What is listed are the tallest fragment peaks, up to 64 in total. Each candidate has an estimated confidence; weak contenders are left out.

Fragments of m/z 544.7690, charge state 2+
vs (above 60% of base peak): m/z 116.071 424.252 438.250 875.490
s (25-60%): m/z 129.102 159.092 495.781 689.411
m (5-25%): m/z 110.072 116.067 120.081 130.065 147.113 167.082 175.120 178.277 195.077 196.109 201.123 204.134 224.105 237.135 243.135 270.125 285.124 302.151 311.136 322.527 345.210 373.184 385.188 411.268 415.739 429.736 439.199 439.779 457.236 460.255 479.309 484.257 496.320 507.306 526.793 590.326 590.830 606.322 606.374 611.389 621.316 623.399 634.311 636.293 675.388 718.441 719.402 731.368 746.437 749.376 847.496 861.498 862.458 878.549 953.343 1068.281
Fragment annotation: 110.072 -> imm(H); 116.071 -> y1; 159.092 -> imm(W); 237.135 -> internal HV; 302.151 -> y2; 345.210 -> b6-H3PO4++; 385.188 -> y3-H3PO4; 438.250 -> b7-H3PO4++; 479.309 -> a4; 484.257 -> y4-H3PO4; 495.781 -> parent-H3PO4++; 507.306 -> b4; 606.374 -> b5; 621.316 -> y5-H3PO4; 689.411 -> b6-H3PO4; 749.376 -> y6-H3PO4; 862.458 -> y7-H3PO4; 875.490 -> b7-H3PO4
Plausible peptides:
* KIQHVT[Phospho]WP [very strong, 99%]
Chemical formula: C48H74N13O14P
Calculated mass: 1087.5216 Da
Explained intensity: 48%

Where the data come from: Species in the dataset: Saccharomyces cerevisiae and Homo sapiens. Recorded for this sample: extract: phosphopeptides (Fe(III)-IMAC enrichment). Note that the instrument was Orbitrap Fusion Lumos.